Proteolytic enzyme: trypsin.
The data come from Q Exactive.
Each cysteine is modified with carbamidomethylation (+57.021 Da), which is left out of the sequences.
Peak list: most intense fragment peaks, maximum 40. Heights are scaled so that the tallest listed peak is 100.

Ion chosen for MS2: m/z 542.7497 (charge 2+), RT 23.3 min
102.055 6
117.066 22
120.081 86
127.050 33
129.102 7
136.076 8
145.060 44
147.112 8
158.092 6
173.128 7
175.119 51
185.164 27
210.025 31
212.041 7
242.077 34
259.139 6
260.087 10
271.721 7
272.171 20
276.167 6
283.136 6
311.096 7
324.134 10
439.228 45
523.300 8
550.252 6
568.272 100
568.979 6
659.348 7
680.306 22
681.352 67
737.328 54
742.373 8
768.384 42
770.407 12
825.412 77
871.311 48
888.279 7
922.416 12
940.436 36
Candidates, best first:
* GSDGSLEYTR: firm, 99%
Modified residues: none
Formula: C44H69N13O19
Calculated mass: 1083.4833 Da
Precursor error: +1.5 ppm
Explained intensity: 60%
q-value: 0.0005
Measured neutral mass: 1083.485 Da
Peak annotations: y(1) at 175.119, y(2) at 276.167, y(3) at 439.228, y(4) at 568.272, y(5) at 681.352, y(6) at 768.384, y(7) at 825.412, y(8) at 940.436, b(2) at 145.060, b(3) at 260.087, y(1)-NH3 at 158.092, y(2)-NH3 at 259.139, y(8)-H2O at 922.416, b(2)-H2O at 127.050, b(3)-H2O at 242.077, a(2) at 117.066, imm(E) at 102.055, imm(Y) at 136.076